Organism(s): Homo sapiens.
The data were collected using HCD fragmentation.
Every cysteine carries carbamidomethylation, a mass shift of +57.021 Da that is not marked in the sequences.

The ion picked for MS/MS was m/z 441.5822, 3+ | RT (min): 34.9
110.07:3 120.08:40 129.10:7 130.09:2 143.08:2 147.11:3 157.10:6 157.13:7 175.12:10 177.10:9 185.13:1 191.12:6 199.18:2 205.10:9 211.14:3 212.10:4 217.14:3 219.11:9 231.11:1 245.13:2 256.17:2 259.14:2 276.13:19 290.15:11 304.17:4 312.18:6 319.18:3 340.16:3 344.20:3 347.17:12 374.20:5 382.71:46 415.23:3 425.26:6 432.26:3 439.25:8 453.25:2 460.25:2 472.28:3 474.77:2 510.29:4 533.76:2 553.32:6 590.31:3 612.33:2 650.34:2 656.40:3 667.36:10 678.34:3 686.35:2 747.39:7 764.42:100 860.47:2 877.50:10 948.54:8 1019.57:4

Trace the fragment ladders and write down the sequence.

Neutral mass 1321.725 Da (precursor m/z 441.5822, 3+).

y ladder (C-terminus first), start = water + proton (19.018):
y1 175.12: +156.10 = R
y2 312.18: +137.06 = H
y3 425.26: +113.08 = L/I
y4 553.32: +128.06 = Q
y5 667.36: +114.04 = N
y6 764.42: +97.06 = P
y7 877.50: +113.08 = L/I
y8 948.54: +71.04 = A
y9 1019.57: +71.03 = A
From the final y ion to the full peptide (MH+): 303.16 = a gap, perhaps F + R

Series: b; read from: N-terminus; start: a proton (1.007):
b? 157.10: +156.09 = a gap, perhaps R, or G + V
b? 304.17: +147.07 = F

So far the sequence reads [156.09]FAALPNQLHR, with masses in place of the unread parts. Any L could be I.

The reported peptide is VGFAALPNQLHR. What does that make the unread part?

156.09 Da is VG, whose residues add up to 156.090.
Peptide mass: 1321.726 Da (calculated).

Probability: 99%
Peak annotations: 764.42: y6 | 382.71: y6^2 | 120.08: immonium F | 276.13: int GFA | 347.17: int GFAA | 290.15: int FAA | 877.50: y7 | 667.36: y5 | 175.12: y1 | 219.11: int FA | 177.10: int GF-28 | 205.10: int GF | 948.54: y8 | 439.25: y7^2 | 129.10: a2 | 747.39: y6-17 | 157.13: int AL-28 | 191.12: int FA-28 | 157.10: b2 | 425.26: y3 | 312.18: y2 | 553.32: y4 | 374.20: y6-17^2 | 304.17: b3 | 510.29: y9^2 | 212.10: int PN | 1019.57: y9 | 110.07: immonium H | 340.16: int PNQ | 211.14: int LP | 474.77: y8^2 | 453.25: int LPNQ | 612.33: y11^2 | 650.34: y5-17 | 143.08: int AA | 256.17: int AAL | 860.47: y7-17 | 185.13: int AL